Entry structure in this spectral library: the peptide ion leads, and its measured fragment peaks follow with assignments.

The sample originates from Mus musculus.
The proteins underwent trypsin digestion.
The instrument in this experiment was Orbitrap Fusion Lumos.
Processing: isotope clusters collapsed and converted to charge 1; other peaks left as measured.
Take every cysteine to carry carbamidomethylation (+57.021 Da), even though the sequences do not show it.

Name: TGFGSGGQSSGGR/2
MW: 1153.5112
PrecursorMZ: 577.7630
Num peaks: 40
120.081 28 immonium F
148.720 2
159.076 8 b2
178.291 6
205.096 3 GF internal
221.083 3
239.094 5
261.123 2
262.118 3 GFG internal
289.161 2 y3
299.059 9
306.144 7 b3
318.144 2
355.068 48
363.164 3 b4
376.193 6 y4
396.681 2 y9²⁺
415.037 2
416.036 2
416.188 2 y10-H2O²⁺
422.205 2
425.193 7 y10²⁺
432.186 3 b5-H2O
463.224 18 y5
480.716 2
489.208 2 b6-H2O
489.723 6 y11-H2O²⁺
559.749 4
591.282 5 y6
648.303 17 y7
653.878 2
655.828 2
705.326 50 y8
792.357 34 y9
813.367 2
849.379 100 y10
996.447 43 y11
1053.471 8 y12
1136.508 29
1154.515 85 precursor
Estimated confidence: 99%

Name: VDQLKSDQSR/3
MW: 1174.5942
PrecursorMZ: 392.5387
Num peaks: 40
129.102 15
133.061 5
143.118 2
149.023 2
169.097 6
175.119 3 y1
187.107 9 a2
196.144 3
197.128 2
214.155 3
215.102 7 b2
224.139 2
226.082 2
227.066 4
242.186 4 LK internal
244.092 26 DQ internal
262.150 3 y2
343.161 2 b3
357.176 4 DQL internal
390.209 16 y3
472.251 22 y8-H2O²⁺
501.240 2
505.236 9 y4
529.764 6 y9-H2O²⁺
572.303 2
592.268 60 y5
687.330 3
703.336 6 y6-NH3
720.363 58 y6
766.481 8
784.438 3
833.446 36 y7
926.465 4
943.492 2 y8-H2O
944.481 49 y8-NH3
961.505 11 y8
997.505 5
1041.492 6
1059.510 13 y9-NH3
1076.532 100 y9
Estimated confidence: 99%

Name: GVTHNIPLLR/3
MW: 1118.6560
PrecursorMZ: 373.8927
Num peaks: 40
120.080 8
129.102 34 a2
136.076 31
157.097 6 b2
175.119 15 y1
183.149 4
195.087 4
230.081 9
239.114 19
249.673 17 y4²⁺
271.176 4 y2-NH3
286.009 7
287.006 9
288.007 16
288.203 13 y2
303.205 16
353.157 10 THN internal
356.070 45
358.067 60
401.286 18 y3
419.239 7
431.766 7 y7²⁺
438.247 12
481.312 5 y4-NH3
498.339 100 y4
509.246 22 b5
577.306 12
594.334 29 a6
622.331 7 b6
645.346 8
662.372 3
725.466 27 y6
809.440 45
865.453 8
892.477 48
956.477 27
963.570 5 y8
1038.515 4
1055.541 9
1120.712 11
Estimated confidence: 99%

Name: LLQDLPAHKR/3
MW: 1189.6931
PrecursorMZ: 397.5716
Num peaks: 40
110.071 3 immonium H
120.081 3
129.102 5
136.076 2
155.081 6
175.119 9 y1
178.291 3
183.076 2
198.087 2
199.180 40 a2
201.123 4
225.123 2
226.082 5
227.175 10 b2
242.149 3 LQ internal
244.092 10 QD internal
252.097 4
303.213 5 y2
316.512 2
323.088 6
339.165 2
357.175 13 LQD internal
379.828 4
380.192 5
381.176 2
422.211 5
440.273 4 y3
473.763 22 y8-H2O²⁺
487.232 3
495.243 2
511.309 7 y4
569.304 2
608.361 100 y5
721.445 29 y6
836.472 23 y7
947.505 69 y8-NH3
964.530 26 y8
990.478 7
1077.614 21 y9
1191.506 4
Estimated confidence: 99%